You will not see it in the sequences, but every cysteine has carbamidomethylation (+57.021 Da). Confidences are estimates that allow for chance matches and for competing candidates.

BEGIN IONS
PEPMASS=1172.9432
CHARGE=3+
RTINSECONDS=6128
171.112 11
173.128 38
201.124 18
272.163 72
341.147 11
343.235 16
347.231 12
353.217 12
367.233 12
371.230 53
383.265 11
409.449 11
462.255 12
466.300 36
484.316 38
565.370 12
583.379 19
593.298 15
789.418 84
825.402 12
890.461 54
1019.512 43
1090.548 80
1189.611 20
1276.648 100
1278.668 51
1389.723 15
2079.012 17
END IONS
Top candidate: TVAVIVLDGWGEAKPNEYNAISVAETPVMDSLK (90%)
Modifications: none
Formula: C157H250N38O51S
Calculated mass: 3515.7858 Da
Precursor error: +6.2 ppm
Intensity explained: 88%
Organism: Solanum lycopersicum
Measured neutral mass: 3515.808 Da
Peak assignments: int(VA) = 171.112, a2 = 173.128, b2 = 201.124, b3 = 272.163, int(PNE) = 341.147, a4 = 343.235, y3 = 347.231, b4-H2O = 353.217, b4 = 371.230, int(VAVI) = 383.265, y4 = 462.255, b5-H2O = 466.300, b5 = 484.316, b6-H2O = 565.370, b6 = 583.379, y5 = 593.298, y7 = 789.418, y8 = 890.461, y9 = 1019.512, y10 = 1090.548, y11 = 1189.611, y12 = 1276.648, y13 = 1389.723

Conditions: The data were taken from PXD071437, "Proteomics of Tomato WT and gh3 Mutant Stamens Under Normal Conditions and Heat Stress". The sample was obtained from Solanum lycopersicum. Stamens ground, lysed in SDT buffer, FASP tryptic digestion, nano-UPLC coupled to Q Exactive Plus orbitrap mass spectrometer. Conditions of this sample: strain: Micro-Tom; material: stamens from 10 mm floral buds. Protease used: trypsin.